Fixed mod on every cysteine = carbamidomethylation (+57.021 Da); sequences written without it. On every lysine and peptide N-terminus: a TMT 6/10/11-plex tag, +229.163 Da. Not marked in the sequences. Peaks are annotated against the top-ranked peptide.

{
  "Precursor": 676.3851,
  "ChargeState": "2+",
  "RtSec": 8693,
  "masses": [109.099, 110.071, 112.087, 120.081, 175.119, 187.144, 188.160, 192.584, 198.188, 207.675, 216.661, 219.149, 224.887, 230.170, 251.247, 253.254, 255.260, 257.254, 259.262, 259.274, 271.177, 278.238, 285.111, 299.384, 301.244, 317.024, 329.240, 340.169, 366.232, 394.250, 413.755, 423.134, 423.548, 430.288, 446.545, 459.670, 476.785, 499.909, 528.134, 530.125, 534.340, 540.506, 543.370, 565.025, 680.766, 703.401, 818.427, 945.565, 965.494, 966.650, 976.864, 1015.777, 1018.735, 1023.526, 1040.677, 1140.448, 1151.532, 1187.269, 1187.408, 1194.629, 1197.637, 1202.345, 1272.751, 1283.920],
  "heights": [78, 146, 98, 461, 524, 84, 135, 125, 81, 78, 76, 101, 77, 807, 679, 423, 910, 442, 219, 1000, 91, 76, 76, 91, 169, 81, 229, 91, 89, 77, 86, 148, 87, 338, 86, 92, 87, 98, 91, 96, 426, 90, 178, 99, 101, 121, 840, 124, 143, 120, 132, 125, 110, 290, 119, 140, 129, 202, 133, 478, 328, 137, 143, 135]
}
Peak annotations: 175.12 [y1] | 534.34 [y4] | 1023.53 [y8] | 329.24 [b1] | 430.29 [b2] | 543.37 [b3] | 703.40 [b4] | 818.43 [b5] | 965.49 [b6] | 271.18 [y2-NH3] | 301.24 [a1] | 423.13 [int. CDF] | 112.09 [immonium R-NH3] | 120.08 [immonium F] | 230.17 [cleaved tag]
Proposed peptide: VTLCDFVIR - 99%
Mods: only the fixed ones
Molecular formula: C58[13C]4H103N14[15N]O16S
Error: +1.8 ppm
Explained intensity: 36%
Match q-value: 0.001
Species: Mytilus galloprovincialis
Order not shown by the fragments: V7-I8

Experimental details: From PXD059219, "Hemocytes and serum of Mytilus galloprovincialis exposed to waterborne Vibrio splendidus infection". Sample organism: Mytilus galloprovincialis. Experimental condition: run type: fraction series; material: hemocytes; tmt mix: 5 control and 5 Vibrio splendidus infected pools; fraction: high pH fraction 7. The digestion used trypsin. Data were collected on LTQ Orbitrap Elite.